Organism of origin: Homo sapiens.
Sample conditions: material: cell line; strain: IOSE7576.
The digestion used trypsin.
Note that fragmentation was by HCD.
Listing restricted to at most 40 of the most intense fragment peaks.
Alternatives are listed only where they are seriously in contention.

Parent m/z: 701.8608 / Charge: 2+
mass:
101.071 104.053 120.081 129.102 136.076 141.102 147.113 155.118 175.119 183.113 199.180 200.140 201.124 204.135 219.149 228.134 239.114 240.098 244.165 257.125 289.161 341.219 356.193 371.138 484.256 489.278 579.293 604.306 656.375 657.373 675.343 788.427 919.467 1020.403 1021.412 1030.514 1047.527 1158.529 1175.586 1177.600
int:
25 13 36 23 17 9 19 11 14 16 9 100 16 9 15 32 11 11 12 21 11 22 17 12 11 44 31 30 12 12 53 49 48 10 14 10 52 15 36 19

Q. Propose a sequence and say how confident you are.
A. NIQQMLADSINR
Chance of being right: 0.99
Not ruled out: none found

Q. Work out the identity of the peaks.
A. 200.140 -> a2, 675.343 -> y6, 1047.527 -> y9, 788.427 -> y7, 919.467 -> y8, 489.278 -> y4, 1175.586 -> y10, 228.134 -> b2, 579.293 -> y10-H2O++, 604.306 -> y5, 101.071 -> imm. Q, 257.125 -> int QQ, 356.193 -> b3, 183.113 -> int SI-H2O, 201.124 -> int SI, 175.119 -> y1, 104.053 -> imm. M, 484.256 -> b4, 289.161 -> y2